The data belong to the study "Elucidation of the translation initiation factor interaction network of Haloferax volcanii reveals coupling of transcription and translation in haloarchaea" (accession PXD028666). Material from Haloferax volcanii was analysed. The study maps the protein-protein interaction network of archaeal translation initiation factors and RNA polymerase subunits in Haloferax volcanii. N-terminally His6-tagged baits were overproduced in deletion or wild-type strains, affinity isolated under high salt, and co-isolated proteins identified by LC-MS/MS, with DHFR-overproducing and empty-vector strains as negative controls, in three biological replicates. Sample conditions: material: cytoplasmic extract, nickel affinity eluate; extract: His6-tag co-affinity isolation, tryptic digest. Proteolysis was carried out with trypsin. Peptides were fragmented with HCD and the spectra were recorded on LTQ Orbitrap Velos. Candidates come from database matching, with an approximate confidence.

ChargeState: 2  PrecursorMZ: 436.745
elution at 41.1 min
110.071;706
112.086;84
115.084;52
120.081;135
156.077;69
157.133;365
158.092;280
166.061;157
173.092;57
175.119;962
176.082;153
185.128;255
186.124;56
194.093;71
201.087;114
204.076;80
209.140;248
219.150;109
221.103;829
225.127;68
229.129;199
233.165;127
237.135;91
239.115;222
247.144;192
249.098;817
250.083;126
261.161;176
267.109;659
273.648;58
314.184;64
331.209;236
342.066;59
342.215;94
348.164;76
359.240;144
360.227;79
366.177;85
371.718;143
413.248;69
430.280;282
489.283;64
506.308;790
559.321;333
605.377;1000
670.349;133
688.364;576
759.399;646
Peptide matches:
  LAEEVGVR	99%
Mods: none | Calculated mass: 871.4763 Da | Intensity explained: 35% | Cleavages seen: 6 of 7 | Precursor neutral mass: 871.475 Da
Ion assignments:
110.071;706 ?
112.086;84 immonium R-17
115.084;52 ?
120.081;135 ?
156.077;69 ?
157.133;365 a2
158.092;280 y1-17
166.061;157 ?
173.092;57 ?
175.119;962 y1
176.082;153 ?
185.128;255 b2
186.124;56 ?
194.093;71 ?
201.087;114 ?
204.076;80 ?
209.140;248 ?
219.150;109 ?
221.103;829 ?
225.127;68 ?
229.129;199 ?
233.165;127 ?
237.135;91 ?
239.115;222 ?
247.144;192 ?
249.098;817 ?
250.083;126 ?
261.161;176 ?
267.109;659 ?
273.648;58 ?
314.184;64 y3-17
331.209;236 y3
342.066;59 ?
342.215;94 ?
348.164;76 ?
359.240;144 ?
360.227;79 ?
366.177;85 ?
371.718;143 ?
413.248;69 y4-17
430.280;282 y4
489.283;64 ?
506.308;790 ?
559.321;333 y5
605.377;1000 ?
670.349;133 y6-18
688.364;576 y6
759.399;646 y7
Further peaks fit a co-eluting peptide: EHVFLAR [z=2] - b2 at 267.109; y3 at 359.240; b3 at 366.177; y4 at 506.308; y5 at 605.377